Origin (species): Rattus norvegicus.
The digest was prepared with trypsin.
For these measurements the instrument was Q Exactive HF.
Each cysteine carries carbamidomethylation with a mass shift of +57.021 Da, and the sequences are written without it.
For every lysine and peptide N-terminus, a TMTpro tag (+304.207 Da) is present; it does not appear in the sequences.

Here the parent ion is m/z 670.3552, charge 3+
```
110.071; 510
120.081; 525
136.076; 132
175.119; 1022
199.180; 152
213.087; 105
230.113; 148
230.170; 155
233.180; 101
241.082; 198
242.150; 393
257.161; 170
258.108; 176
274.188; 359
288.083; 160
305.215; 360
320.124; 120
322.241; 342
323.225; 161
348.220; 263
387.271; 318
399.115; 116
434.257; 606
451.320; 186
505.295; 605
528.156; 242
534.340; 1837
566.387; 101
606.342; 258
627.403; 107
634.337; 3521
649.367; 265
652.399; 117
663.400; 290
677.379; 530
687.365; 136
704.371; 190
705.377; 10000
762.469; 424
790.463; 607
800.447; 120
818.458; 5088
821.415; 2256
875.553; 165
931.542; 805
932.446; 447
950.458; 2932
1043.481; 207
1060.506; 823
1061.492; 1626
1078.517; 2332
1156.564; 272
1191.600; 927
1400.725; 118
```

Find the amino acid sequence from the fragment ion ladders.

Precursor (3+) at m/z 670.3552: neutral mass 2008.044 Da.

y ions, from the C-terminus, starting at water plus a proton (19.018):
y1 175.119: +156.101 = R
y2 274.188: +99.069 = V
y3 387.271: +113.083 = L/I
y4 534.340: +147.069 = F
y5 649.367: +115.027 = D
y7 821.415: +172.048 = maybe D + G; order not shown
y8 950.458: +129.043 = E
y9 1078.517: +128.059 = Q
y10 1191.600: +113.083 = L/I
Step from the last y ion to MH+: 817.45 = a gap, not read here

The b ladder begins at 1.007 (a proton) and is read from the N-terminus:
b1 434.257: +433.250 = E with the terminal +304.21
b2 505.295: +71.038 = A
b3 634.337: +129.042 = E
b4 705.377: +71.040 = A
b5 818.458: +113.081 = L/I
b6 931.542: +113.084 = L/I

That gives EAEALLQE[172.048]DFLVR; these steps do not settle the rest. Mass does not tell L from I, so L stands for either.

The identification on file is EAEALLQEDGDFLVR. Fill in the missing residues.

172.048 = DG (calculated 172.048)
Calculated mass 2008.044 Da; observed 2008.044 Da.

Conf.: firm
Peak assignments: 705.38 (b4), 818.46 (b5), 634.34 (b3), 950.46 (y8), 1078.52 (y9), 821.42 (y7), 534.34 (y4), 1061.49 (y9-NH3), 175.12 (y1), 1191.60 (y10), 1060.51 (y9-H2O), 931.54 (b6), 790.46 (a5), 434.26 (b1), 505.30 (b2), 677.38 (a4), 120.08 (Imm-F), 932.45 (y8-H2O), 242.15 (int(LQ)), 305.22 (tag ion), 274.19 (y2), 387.27 (y3), 649.37 (y5), 606.34 (a3), 258.11 (int(QE)), 257.16 (y2-NH3), 288.08 (int(DGD)), 230.11 (int(QE-CO)), 687.37 (b4-H2O), 320.12 (int(GDF)), 800.45 (b5-H2O)